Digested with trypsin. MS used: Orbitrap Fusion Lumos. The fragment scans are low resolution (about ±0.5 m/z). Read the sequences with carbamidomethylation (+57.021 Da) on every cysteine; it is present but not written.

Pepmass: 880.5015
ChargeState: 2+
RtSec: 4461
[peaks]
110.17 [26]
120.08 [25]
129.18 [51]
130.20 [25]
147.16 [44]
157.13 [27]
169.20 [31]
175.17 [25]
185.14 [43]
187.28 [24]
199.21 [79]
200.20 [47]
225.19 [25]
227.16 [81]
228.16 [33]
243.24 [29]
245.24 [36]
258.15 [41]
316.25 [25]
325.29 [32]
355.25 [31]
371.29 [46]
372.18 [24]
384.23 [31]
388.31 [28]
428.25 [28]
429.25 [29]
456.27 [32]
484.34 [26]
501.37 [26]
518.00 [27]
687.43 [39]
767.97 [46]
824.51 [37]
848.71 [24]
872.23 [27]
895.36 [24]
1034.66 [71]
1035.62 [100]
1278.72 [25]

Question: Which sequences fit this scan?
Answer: LLAGELEPLHGEIGLAK, very strong, 99%

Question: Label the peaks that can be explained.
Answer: 147.16 (y1), 388.31 (y4), 501.37 (y5), 687.43 (y7), 824.51 (y8), 1034.66 (y10), 518.00 (y10²⁺), 227.16 (b2), 355.25 (b4), 484.34 (b5), 129.18 (y1-H2O), 371.29 (y4-NH3), 199.21 (a2), 110.17 (Imm-H)